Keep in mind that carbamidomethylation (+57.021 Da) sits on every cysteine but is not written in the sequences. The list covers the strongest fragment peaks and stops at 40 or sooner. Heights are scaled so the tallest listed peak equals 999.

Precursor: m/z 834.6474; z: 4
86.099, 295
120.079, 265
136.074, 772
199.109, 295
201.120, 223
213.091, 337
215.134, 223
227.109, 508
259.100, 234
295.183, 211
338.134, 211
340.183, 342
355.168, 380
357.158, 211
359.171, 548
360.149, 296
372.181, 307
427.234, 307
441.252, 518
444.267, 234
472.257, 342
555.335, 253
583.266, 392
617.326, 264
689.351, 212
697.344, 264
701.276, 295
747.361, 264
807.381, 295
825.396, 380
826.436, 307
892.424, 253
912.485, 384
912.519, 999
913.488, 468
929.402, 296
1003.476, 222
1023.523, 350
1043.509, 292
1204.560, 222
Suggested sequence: GSDSPAADVEIEYVTEEPEIYEPNFIFFK
ID confidence: low
Also possible: none in contention
Identified fragments:
- 441.252: y(3) +FFK
- 912.485: y(7)
- 701.276: b(8)
- 929.402: b(10) +VE
- 1023.523: y(8)-H2O
- 892.424: y(14)-H2O++
- 359.171: int. PNF
- 472.257: int. PNFI
- 86.099: imm L/I
- 120.079: imm F
- 136.074: imm Y

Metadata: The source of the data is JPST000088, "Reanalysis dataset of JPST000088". Derived from Homo sapiens. Digestion: trypsin. The spectra were recorded on TripleTOF 5600.